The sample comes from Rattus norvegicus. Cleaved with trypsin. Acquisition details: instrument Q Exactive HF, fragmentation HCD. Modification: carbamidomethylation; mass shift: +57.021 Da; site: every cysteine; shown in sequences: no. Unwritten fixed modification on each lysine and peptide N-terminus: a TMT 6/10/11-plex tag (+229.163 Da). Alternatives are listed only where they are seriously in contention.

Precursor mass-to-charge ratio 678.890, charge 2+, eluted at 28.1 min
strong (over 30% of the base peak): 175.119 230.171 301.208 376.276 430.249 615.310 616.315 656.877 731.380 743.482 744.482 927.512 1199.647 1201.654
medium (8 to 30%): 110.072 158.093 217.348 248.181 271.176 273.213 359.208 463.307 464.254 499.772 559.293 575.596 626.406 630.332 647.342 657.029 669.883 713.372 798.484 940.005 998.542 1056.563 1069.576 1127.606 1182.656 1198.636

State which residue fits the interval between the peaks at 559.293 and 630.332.
They sit 71.039 apart, and that matches alanine (A) (residue mass 71.037).

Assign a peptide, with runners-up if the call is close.
AEEATPVAALR
Confidence: near certain, 99%

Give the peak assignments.
y1 175.119 | tag ion 230.171 | b5 731.380 | b2 430.249 | b1 301.208 | y8 798.484 | b9 1069.576 | b4 630.332 | b3 559.293 | y10 1056.563 | precursor-H2O(2+) 669.883 | b10 1182.656 | y6 626.406 | y2-NH3 271.176 | a1 273.213 | b8 998.542 | y1-NH3 158.093 | b5-H2O 713.372

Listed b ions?
b1, b2, b3, b4, b5, b8, b9 and b10.

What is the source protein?
Erythrocyte membrane protein band 4.1-like 3 (Epb41l3, A6KF70), residues 509 to 519 (not unique: other genes encoding it, 1).

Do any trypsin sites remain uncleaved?
None present.